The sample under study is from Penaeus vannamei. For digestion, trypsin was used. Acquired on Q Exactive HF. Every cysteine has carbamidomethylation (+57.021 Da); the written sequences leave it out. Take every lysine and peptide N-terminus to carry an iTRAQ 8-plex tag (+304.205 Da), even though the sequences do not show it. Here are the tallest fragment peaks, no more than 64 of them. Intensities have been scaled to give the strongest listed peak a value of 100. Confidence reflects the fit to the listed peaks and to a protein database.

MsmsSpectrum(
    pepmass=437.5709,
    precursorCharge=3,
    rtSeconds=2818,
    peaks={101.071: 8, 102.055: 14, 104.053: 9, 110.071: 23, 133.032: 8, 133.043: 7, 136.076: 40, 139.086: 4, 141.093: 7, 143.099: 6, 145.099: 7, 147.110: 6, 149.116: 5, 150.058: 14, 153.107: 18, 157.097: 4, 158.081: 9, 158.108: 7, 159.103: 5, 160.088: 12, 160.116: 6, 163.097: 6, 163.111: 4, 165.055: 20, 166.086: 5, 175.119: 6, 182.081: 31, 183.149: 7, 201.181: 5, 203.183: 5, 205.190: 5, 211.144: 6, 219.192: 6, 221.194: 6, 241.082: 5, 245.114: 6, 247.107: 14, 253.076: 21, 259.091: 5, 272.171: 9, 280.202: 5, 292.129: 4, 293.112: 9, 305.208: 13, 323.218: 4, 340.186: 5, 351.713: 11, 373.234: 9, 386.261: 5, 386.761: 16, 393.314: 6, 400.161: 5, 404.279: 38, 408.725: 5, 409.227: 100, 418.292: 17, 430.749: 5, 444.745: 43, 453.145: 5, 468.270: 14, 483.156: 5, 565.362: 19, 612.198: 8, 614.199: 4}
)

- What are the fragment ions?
  182.081 = y1 +Y, 418.292 = b1 +L, 565.362 = b2 +F, 351.713 = b3++ +H, 409.227 = b4++ +D, 444.745 = b5++ +A, 292.129 = y2-H2O, 293.112 = y2-NH3, 400.161 = internal-FHD, 101.071 = Q immonium, 110.071 = H immonium, 136.076 = Y immonium

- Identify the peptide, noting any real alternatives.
  LFHDALQY
Chance of being right: 98%

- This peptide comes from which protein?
  Alpha glucosidase (glu, Q9NFY8), residues 460 to 467; it is shared, with other genes numbering 1.

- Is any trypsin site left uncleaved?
  Zero missed sites.